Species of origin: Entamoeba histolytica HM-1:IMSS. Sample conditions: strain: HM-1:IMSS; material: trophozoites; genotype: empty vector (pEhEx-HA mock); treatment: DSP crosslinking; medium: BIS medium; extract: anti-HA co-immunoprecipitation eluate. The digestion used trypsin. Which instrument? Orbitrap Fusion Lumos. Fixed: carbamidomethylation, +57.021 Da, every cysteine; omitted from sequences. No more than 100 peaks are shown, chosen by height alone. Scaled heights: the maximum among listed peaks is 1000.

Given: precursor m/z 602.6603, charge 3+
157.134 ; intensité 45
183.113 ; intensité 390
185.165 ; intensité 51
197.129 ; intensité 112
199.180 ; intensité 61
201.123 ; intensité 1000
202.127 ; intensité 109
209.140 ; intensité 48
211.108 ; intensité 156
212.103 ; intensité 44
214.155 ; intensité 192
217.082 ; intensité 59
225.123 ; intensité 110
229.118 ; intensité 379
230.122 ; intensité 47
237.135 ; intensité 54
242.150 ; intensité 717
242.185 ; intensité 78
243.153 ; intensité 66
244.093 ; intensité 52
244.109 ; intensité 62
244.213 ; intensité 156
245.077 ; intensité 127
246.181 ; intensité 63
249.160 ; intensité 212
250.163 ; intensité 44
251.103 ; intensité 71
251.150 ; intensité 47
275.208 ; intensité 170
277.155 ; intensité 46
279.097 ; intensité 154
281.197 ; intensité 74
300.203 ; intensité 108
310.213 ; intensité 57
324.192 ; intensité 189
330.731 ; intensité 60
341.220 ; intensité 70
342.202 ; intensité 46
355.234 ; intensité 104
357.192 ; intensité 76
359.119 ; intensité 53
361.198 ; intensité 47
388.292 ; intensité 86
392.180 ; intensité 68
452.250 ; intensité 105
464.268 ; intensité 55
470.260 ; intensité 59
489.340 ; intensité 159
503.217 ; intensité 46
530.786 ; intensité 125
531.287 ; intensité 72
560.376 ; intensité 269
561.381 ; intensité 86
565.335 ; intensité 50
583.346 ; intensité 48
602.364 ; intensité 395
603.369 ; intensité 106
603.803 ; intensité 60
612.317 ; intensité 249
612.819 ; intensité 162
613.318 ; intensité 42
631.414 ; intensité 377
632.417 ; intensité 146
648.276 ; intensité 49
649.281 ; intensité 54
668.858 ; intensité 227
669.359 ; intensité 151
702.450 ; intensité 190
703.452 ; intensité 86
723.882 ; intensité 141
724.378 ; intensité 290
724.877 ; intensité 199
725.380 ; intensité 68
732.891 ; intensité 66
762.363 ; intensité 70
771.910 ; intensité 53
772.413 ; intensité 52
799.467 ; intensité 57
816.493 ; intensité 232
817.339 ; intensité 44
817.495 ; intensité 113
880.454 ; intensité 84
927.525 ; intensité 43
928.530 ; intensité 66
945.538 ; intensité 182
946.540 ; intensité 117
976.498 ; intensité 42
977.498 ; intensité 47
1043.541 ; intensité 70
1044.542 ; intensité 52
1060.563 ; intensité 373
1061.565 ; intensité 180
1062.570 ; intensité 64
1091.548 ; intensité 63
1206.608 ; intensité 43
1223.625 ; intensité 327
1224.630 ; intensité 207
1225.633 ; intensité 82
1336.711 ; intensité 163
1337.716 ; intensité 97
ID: EVLQLYDENAAATLKK
Conf.: 0.99
Modifications: none | Monoisotopic mass: 1804.9571 Da | Mass error: +1.1 ppm | Explained intensity: 78% | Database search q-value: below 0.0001 | From protein: Actin-related protein 2 (EHI_111050, C4M5I6) | Residues: 313-328 | Species: Entamoeba histolytica | Observed mass: 1804.959 Da | Order taken from the database: E1-V2
Peak annotations: {"201.12": "a2", "202.13": "a2 M+1", "211.11": "b2-H2O", "214.16": "int(LQ-CO)", "217.08": "int(DE-CO)", "229.12": "b2", "230.12": "b2 M+1", "242.15": "int(LQ)", "242.19": "int(LK)", "243.15": "int(LQ) M+1", "244.09": "int(EN)", "245.08": "int(DE)", "249.16": "int(LY-CO)", "250.16": "int(LY-CO) M+1", "251.10": "int(YD-CO)", "275.21": "y2", "277.16": "int(LY)", "279.10": "int(YD)", "324.19": "b3-H2O", "341.22": "int(VLQ)", "342.20": "b3", "355.23": "int(LQL)", "359.12": "int(DEN)", "388.29": "y3", "392.18": "int(LYD)", "452.25": "b4-H2O", "464.27": "y9-H2O^2", "470.26": "b4", "489.34": "y4", "530.79": "y10^2", "531.29": "y10^2 M+1", "560.38": "y5", "561.38": "y5 M+1", "565.34": "b5-H2O", "583.35": "b5", "612.32": "y11^2", "612.82": "y11^2 M+1", "613.32": "y11^2 M+2", "631.41": "y6", "632.42": "y6 M+1", "668.86": "y12^2", "669.36": "y12^2 M+1", "702.45": "y7", "703.45": "y7 M+1", "723.88": "y13-H2O^2", "724.38": "y13-NH3^2", "724.88": "y13-NH3^2 M+1", "725.38": "y13-NH3^2 M+2", "732.89": "y13^2", "799.47": "y8-NH3", "816.49": "y8", "817.50": "y8 M+1", "927.53": "y9-H2O", "945.54": "y9", "946.54": "y9 M+1", "1043.54": "y10-NH3", "1044.54": "y10-NH3 M+1", "1060.56": "y10", "1061.57": "y10 M+1", "1062.57": "y10 M+2", "1206.61": "y11-NH3", "1223.63": "y11", "1224.63": "y11 M+1", "1225.63": "y11 M+2", "1336.71": "y12", "1337.72": "y12 M+1"}